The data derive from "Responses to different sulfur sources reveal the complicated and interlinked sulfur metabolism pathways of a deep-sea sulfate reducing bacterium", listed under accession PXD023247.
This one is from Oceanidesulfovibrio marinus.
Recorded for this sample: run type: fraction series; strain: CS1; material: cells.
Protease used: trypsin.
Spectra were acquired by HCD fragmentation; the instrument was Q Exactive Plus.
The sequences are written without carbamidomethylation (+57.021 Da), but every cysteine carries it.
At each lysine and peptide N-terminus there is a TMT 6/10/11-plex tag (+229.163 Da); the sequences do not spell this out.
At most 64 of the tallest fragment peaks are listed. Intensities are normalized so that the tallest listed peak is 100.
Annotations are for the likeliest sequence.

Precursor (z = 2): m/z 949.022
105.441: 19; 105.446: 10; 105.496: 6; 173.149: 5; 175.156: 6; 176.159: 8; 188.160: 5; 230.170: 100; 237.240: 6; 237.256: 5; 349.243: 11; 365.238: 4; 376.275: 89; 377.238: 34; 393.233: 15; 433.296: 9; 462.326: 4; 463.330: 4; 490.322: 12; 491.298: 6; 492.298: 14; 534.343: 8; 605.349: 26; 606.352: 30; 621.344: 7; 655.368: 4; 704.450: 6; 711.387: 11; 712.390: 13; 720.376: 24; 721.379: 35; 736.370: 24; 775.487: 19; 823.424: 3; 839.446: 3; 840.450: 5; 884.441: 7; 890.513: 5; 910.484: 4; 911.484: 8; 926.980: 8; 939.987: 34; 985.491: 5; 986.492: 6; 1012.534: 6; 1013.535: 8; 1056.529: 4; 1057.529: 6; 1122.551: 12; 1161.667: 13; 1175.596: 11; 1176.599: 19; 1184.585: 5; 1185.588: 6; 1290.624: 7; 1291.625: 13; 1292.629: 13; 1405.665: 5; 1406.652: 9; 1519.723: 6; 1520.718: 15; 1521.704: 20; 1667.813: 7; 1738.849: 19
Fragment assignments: y1 376.275; y2 433.296; y3 534.343; y5 704.450; y6 775.487; y7 890.513; y10 1161.667; b1 393.233; b2 492.298; b3 621.344; b4 736.370; b8 1122.551; a1 365.238; intact tag 230.170
Ranking:
- YVEDGTLDAGLTGK	secure
Mods: only the fixed ones
Formula: C78[13C]8H139N17[15N]2O28
Monoisotopic mass: 1896.0246 Da
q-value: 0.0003
Probable co-eluting peptide: FIDDYTAQGYDK, charge 2, m/z 947.49; its peaks: b2 490.322; y2 491.298; b3 605.349; y4 711.387; b4 720.376; y5 839.446; y6 910.484